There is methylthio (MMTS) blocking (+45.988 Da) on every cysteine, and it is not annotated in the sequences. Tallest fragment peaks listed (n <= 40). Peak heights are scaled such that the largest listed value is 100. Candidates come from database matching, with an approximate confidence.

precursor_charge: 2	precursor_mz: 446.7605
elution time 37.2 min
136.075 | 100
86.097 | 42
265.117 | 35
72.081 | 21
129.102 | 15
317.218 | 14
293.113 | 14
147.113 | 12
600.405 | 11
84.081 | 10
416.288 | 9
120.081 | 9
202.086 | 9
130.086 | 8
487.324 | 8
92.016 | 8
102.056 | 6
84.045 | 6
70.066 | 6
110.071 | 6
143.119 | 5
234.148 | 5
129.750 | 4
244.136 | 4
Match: YELAVGLK (very high, 99%)
PTMs: none
Monoisotopic mass: 891.5066 Da
Matched intensity: 85%
Bonds covered: 5 of 7
Measured neutral mass: 891.506 Da
Residues the ladder does not order: Y1-E2, G6-L7
Annotated peaks:
72.081,Imm-V
84.045,Imm-E-18
84.081,Imm-K-17
86.097,Imm-L/I
102.056,Imm-E
129.102,y_1-18
130.086,y_1-17
136.075,Imm-Y
147.113,y_1
265.117,a_2
293.113,b_2
317.218,y_3
416.288,y_4
487.324,y_5
600.405,y_6

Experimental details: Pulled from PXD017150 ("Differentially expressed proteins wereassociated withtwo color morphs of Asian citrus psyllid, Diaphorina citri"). Sample organism: Diaphorina citri. Peptides were generated by digestion with trypsin. Run on Q Exactive.